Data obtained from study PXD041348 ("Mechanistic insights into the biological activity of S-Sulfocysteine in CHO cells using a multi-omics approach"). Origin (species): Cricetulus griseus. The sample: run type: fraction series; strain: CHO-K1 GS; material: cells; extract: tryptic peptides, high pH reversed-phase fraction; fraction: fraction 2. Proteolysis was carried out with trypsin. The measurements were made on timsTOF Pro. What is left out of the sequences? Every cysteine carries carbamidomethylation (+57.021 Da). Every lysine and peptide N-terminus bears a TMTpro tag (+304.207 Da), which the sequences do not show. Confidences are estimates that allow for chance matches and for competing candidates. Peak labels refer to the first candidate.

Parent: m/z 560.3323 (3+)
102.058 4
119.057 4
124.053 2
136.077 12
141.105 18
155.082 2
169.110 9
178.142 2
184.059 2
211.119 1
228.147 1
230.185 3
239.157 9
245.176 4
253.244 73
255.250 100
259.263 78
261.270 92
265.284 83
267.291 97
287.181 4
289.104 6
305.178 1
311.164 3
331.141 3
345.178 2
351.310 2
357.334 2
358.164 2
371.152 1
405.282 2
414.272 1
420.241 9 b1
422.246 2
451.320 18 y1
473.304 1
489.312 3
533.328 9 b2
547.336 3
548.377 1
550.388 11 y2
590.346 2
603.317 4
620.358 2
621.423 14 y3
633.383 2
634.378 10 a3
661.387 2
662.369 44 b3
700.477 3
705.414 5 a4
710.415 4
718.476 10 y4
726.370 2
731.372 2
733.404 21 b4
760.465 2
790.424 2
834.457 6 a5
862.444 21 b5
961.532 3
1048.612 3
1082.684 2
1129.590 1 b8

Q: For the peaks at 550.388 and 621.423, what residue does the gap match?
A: Observed 71.035, residue mass 71.037, matched to alanine (A).

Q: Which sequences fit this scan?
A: DIEAEVPAVK
Match confidence: 0.99

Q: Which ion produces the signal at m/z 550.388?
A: The identity of the m/z 550.388 peak is y2: the last 2 residues (VK), charge 1+.

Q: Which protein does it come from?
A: T-complex protein 1 subunit theta (Cct8, A0A8C2QC84), residues 481 to 490; the same sequence is also encoded elsewhere (other genes: 1).

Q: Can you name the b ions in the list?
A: b1, b2, b3, b4, b5 and b8.